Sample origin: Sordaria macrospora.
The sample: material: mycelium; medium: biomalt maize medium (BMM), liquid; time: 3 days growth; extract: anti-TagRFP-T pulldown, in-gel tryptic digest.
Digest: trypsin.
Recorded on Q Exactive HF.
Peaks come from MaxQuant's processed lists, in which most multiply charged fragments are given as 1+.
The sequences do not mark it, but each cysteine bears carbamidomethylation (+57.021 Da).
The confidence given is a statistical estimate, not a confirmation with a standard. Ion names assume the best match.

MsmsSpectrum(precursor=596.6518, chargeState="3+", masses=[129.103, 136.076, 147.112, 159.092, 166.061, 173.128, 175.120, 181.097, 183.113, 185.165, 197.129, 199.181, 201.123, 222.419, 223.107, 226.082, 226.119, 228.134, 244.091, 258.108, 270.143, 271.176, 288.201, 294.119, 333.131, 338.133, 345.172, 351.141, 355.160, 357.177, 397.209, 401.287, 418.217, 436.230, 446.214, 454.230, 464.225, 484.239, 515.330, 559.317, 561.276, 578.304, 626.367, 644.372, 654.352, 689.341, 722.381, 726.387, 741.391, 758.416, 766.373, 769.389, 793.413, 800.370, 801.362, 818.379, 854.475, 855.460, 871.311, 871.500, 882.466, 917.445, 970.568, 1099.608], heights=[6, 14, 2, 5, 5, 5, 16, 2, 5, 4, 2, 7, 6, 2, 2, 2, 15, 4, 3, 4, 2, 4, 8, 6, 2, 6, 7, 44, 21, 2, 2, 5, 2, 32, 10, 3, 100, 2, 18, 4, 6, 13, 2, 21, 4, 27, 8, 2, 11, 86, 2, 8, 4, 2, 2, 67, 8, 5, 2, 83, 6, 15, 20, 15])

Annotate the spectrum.
b1 = 166.06, y1 = 175.12, int(NE-H2O) = 226.08, int(PQ) = 226.12, int(LN) = 228.13, int(NE) = 244.09, int(QE) = 258.11, y2-NH3 = 271.18, y2 = 288.20, b2 = 294.12, b3-H2O = 333.13, b6^2 = 345.17, b3 = 351.14, int(PQE) = 355.16, int(QEV) = 357.18, y3 = 401.29, a4 = 436.23, b4-H2O = 446.21, int(PQEV) = 454.23, b4 = 464.23, y4 = 515.33, b5 = 561.28, y5-H2O = 626.37, y5 = 644.37, y11-NH3^2 = 654.35, b6 = 689.34, y6-NH3 = 741.39, y6 = 758.42, b7-H2O = 800.37, b7 = 818.38, y7-NH3 = 854.48, y7 = 871.50, b8 = 917.45, y8 = 970.57, y9 = 1099.61

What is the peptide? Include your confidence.
(+27.99)-HQGLPQEVLNENLLR
Certainty: 0.90

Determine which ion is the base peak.
The ion observed at m/z 464.225 is b4. It represents the first 4 residues (HQGL), charge 1+.

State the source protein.
Alpha-S1-casein (CSN1S1, P02662, Bos taurus), residues 23 to 37.

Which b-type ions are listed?
b1, b2, b3, b4, b5, b6, b7 and b8.